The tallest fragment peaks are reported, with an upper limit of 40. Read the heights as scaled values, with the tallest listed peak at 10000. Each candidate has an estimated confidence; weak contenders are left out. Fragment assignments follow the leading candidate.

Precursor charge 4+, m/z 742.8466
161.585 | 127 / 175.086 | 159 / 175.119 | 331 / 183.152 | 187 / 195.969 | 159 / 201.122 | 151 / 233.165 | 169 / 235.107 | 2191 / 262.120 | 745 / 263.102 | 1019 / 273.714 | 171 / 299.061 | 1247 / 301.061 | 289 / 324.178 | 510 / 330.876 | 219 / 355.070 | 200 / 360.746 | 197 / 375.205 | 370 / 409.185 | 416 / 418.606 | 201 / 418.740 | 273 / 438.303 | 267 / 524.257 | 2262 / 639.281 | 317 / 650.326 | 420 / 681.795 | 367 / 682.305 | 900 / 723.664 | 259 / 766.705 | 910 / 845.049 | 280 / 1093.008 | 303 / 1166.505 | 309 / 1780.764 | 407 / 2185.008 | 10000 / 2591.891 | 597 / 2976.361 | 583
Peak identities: {"175.119": "y1 +R", "524.257": "y4 +PHD", "639.281": "y5 +D", "681.795": "y11^2", "2185.008": "y19", "1093.008": "y19^2", "766.705": "y20^3 +L", "263.102": "b2 +DF", "235.107": "a2", "201.122": "int(LS)", "262.120": "int(FN)", "375.205": "int(NFL)", "409.185": "int(FFN)"}
Sequence: DFFNFLPLSNKDPAPVTEC(+57.02)HDPHDR (fairly high, 90%)
Modified residues: carbamidomethylation on C19 | Formula: C132H190N36O41S | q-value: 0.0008 | Residues the ladder does not order: D1-F2, F3-F5, P7-A14, P15-H20, P22-D24

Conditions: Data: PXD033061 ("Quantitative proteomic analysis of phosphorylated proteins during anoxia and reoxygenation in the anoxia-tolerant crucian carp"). The biological source of the sample is Carassius carassius. Sample conditions: material: brain; extract: phosphopeptides (TiO2 enrichment). Protease used: trypsin. The instrument was Q Exactive.